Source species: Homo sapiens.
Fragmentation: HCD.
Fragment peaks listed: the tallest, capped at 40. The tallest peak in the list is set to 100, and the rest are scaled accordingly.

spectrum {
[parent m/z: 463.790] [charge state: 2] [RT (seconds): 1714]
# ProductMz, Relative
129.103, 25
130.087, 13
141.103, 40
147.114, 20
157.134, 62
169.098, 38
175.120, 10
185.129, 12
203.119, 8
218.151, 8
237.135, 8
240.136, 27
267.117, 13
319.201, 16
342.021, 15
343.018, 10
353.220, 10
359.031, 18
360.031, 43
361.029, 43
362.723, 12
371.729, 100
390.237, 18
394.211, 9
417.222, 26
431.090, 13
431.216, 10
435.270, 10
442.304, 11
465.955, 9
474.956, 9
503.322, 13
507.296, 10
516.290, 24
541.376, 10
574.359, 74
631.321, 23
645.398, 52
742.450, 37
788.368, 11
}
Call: AIPAAIATAK
Estimated probability: 99%
Other candidates: none in contention
Calculated mass: 925.5597 Da; Intensity explained: 63%; Bonds covered: 8 of 9; Protein's organism: Homo sapiens; Neutral mass: 925.565 Da; Order taken from the database: A1-I2
Assignments:
- y8(2+), 371.729
- y6, 574.359
- a2, 157.134
- y7, 645.398
- int(PA-CO), 141.103
- int(PA), 169.098
- y8, 742.450
- int(PAA), 240.136
- y1-H2O, 129.103
- y1, 147.114
- y4, 390.237
- y3, 319.201
- y1-NH3, 130.087
- y5, 503.322
- b2, 185.129
- y8-H2O(2+), 362.723
- b4, 353.220
- y2, 218.151